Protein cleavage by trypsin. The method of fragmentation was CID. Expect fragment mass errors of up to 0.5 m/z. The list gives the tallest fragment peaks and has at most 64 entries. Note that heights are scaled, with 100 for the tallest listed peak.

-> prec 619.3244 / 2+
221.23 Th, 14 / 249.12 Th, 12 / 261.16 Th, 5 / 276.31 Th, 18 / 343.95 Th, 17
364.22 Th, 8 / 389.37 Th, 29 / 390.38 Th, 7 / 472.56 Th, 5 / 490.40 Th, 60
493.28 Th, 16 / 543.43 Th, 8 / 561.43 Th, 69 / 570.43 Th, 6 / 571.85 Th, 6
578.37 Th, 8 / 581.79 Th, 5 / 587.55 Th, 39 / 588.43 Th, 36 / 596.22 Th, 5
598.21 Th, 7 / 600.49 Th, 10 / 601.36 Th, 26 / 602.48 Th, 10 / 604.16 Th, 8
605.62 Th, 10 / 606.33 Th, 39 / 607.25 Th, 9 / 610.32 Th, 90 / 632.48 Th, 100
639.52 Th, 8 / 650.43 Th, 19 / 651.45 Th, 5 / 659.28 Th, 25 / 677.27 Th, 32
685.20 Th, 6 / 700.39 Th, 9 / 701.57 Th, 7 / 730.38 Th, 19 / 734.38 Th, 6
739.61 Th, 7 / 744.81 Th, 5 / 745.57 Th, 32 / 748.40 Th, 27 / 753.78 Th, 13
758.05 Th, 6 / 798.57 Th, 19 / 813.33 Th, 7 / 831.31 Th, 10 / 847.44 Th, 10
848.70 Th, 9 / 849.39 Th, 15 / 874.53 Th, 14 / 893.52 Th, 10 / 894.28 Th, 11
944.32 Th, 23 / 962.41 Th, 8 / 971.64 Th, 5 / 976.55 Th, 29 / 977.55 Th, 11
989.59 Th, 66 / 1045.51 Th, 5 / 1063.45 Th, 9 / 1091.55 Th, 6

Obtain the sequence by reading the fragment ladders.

Precursor m/z 619.3244, charge 2+, neutral mass 1236.634 Da.

The y ions, taken from the C-terminus, build up from water plus a proton (19.018):
y2 276.31: +257.29 = possibly A + W, or E + K/Q, or R + T
y3 389.37: +113.06 = L/I
y4 490.40: +101.03 = T
y5 561.43: +71.03 = A
y6 632.48: +71.05 = A
y7 745.57: +113.09 = L/I
y8 874.53: +128.96 = E
y9 989.59: +115.06 = D
Beyond the last y ion, up to the whole peptide (MH+): 248.05 = possibly F + T, or M(+15.99) + T

b ions, from the N-terminus, starting at a proton (1.007):
b2 249.12: +248.11 = possibly F + T, or M(+15.99) + T
b3 364.22: +115.10 = D
b4 493.28: +129.06 = E
b5 606.33: +113.05 = L/I
b6 677.27: +70.94 = A
b7 748.40: +71.13 = A
b8 849.39: +100.99 = T
What is left from the last b ion to MH+ less water: 370.24 = an unassigned stretch

Result: {248.11}DELAATL{257.29}, incomplete where a mass is shown. L is written for L/I.

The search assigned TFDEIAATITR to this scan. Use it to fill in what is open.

248.11 = TF (calculated 248.116)
257.29 = TR (calculated 257.149)
Peptide mass: 1236.635 Da (calculated).

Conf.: 0.99
Assigned peaks: 632.48 = y(6); 610.32 = parent-H2O 2+; 561.43 = y(5); 989.59 = y(9); 490.40 = y(4); 606.33 = b(5); 677.27 = b(6); 745.57 = y(7); 389.37 = y(3); 748.40 = b(7); 730.38 = b(7)-H2O; 276.31 = y(2); 493.28 = b(4); 849.39 = b(8); 874.53 = y(8); 221.23 = a(2); 249.12 = b(2); 607.25 = b(5) M+1; 578.37 = a(5); 543.43 = y(5)-H2O; 364.22 = b(3); 390.38 = y(3) M+1; 971.64 = y(9)-H2O; 1045.51 = b(10)-H2O